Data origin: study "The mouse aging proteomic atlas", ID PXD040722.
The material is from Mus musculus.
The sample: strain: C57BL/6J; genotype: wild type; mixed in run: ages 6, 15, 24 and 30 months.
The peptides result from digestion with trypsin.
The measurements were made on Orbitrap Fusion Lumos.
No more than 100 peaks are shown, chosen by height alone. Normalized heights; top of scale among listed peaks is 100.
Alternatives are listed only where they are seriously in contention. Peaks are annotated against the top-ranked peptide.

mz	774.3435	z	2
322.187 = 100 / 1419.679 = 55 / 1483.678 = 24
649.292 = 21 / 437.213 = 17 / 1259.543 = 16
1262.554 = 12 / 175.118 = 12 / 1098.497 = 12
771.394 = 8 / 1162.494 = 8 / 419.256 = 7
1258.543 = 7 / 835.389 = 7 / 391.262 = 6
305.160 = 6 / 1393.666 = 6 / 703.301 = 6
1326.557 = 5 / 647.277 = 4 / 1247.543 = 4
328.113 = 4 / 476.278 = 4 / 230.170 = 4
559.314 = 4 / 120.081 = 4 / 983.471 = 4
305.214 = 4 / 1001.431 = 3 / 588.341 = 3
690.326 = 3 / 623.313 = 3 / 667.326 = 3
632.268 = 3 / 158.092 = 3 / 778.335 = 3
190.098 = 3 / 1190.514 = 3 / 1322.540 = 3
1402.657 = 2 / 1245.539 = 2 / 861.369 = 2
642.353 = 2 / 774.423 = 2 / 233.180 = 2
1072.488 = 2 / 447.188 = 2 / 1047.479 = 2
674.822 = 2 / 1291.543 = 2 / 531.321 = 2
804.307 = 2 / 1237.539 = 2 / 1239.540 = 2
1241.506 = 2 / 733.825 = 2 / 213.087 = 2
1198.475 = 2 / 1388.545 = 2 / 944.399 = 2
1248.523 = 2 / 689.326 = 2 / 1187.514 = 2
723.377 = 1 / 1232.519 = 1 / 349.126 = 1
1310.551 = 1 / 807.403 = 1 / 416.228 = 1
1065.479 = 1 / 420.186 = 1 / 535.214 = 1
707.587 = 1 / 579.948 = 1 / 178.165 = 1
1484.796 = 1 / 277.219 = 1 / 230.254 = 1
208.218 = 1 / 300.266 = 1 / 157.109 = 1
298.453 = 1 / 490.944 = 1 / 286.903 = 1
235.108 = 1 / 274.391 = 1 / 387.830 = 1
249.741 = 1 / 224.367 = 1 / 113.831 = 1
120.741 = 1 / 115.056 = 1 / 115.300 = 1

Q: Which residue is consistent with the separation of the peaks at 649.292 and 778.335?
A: Taking the difference yields 129.043, in agreement with glutamate (E), residue mass 129.043.

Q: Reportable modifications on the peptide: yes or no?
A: Yes, this peptide carries a TMTpro tag on the N-terminus, oxidation on M3 and oxidation on M4.

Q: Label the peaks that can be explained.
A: [(322.187, "y2"), (649.292, "y5"), (437.213, "y3"), (175.118, "y1"), (1162.494, "b8-CH4SO"), (419.256, "b1"), (835.389, "b5-CH4SO"), (391.262, "a1"), (305.160, "y2-NH3"), (328.113, "internal-PDD"), (476.278, "b2"), (559.314, "b3-CH4SO"), (120.081, "Imm-F"), (305.214, "whole tag"), (623.313, "b3"), (632.268, "y5-NH3"), (158.092, "y1-NH3"), (778.335, "y6"), (861.369, "y7-CH4SO"), (213.087, "internal-PD"), (420.186, "y3-NH3"), (535.214, "y4-NH3"), (157.109, "y1-H2O")]

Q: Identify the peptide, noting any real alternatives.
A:
#1 (tmtpro)-NGM(ox)M(ox)EPDDFR 99%

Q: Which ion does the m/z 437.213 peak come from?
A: What appears at m/z 437.213 is y3, namely the last 3 residues (DFR), charge 1+.

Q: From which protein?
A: Alpha-actinin-3 (Actn3, O88990), residues 776 to 785.

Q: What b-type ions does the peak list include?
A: b1, b2 and b3.